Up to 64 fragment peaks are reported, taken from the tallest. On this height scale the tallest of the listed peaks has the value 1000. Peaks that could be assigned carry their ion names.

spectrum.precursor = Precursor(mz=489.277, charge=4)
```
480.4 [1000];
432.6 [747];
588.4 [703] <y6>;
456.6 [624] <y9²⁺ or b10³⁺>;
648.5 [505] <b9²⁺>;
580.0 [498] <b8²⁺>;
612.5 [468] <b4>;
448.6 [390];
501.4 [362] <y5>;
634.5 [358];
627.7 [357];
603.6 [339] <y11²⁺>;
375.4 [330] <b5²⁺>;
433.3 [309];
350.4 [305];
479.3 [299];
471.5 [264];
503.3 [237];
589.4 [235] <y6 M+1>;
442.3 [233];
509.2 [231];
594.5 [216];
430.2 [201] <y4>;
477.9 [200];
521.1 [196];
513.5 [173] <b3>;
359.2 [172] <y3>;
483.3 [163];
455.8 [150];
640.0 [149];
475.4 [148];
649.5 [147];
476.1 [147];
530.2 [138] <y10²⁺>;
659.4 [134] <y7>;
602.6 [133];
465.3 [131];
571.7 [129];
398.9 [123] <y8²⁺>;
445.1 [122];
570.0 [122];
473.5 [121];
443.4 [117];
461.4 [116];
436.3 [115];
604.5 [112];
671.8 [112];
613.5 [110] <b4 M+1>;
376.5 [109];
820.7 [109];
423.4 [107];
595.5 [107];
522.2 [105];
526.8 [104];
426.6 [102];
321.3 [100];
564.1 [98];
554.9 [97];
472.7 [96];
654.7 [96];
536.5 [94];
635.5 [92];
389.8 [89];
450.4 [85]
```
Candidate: [TMT6plex]-LAVVHFFDHASAALAR (prob. 0.99)
Mods: a TMT 6/10/11-plex tag on the N-terminus; Elemental formula: C88[13C]4H141N24[15N]O22; Monoisotopic mass: 1953.0788 Da; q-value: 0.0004; Protein: Germinal-center associated nuclear protein (MCM3AP, O60318); Location: 473-488; Protein's organism: Homo sapiens; Measured neutral mass: 1953.079 Da; Stretches of unproven order: L1-V3, F7-D8, L14-R16

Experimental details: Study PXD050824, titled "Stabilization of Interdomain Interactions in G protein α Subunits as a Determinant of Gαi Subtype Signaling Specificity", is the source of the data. Sample species: Homo sapiens. The protein sample was treated with trypsin for digestion. These are CID spectra acquired on Orbitrap Fusion. Expect fragment mass errors of up to 0.5 m/z.